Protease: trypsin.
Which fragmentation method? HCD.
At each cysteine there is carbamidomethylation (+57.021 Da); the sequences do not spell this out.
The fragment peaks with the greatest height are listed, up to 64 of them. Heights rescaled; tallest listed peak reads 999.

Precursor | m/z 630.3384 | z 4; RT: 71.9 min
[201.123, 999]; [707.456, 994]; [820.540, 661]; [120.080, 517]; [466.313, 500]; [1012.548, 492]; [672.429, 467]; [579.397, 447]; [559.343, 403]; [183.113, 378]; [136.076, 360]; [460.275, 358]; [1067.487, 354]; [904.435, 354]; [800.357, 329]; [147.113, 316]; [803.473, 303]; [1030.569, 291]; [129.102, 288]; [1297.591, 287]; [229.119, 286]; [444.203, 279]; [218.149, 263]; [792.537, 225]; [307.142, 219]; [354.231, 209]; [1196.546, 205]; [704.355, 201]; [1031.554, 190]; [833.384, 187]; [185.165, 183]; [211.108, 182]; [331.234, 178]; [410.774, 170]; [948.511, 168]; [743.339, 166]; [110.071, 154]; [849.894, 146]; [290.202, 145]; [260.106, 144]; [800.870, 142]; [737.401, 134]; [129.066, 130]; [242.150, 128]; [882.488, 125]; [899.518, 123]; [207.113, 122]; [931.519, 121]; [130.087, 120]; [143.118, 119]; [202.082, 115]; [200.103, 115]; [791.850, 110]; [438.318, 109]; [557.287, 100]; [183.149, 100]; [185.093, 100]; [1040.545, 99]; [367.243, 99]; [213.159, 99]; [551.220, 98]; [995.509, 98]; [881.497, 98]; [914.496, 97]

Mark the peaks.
[(147.113, "y(1)"), (307.142, "y(2)"), (444.203, "y(3)"), (557.287, "y(4)"), (704.355, "y(5)"), (904.435, "y(7)"), (1067.487, "y(8)"), (1196.546, "y(9)"), (1297.591, "y(10)"), (743.339, "y(12)++"), (800.357, "y(13)++"), (849.894, "y(14)++"), (367.243, "b(3)"), (466.313, "b(4)"), (579.397, "b(5)"), (290.202, "b(5)++"), (707.456, "b(6)"), (354.231, "b(6)++"), (820.540, "b(7)"), (410.774, "b(7)++"), (129.102, "y(1)-H2O"), (130.087, "y(1)-NH3"), (791.850, "y(13)-NH3++"), (438.318, "a(4)"), (185.165, "int LV-CO"), (202.082, "int NS"), (213.159, "int LV"), (242.150, "int LQ"), (110.071, "imm. H"), (120.080, "imm. F"), (136.076, "imm. Y")]

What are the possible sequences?
1. RPLVLQLVNSTTEYAEFLHCK: very likely

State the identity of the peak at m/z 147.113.
mz=147.113; ion=y(1); description=the last residue (K), charge 1+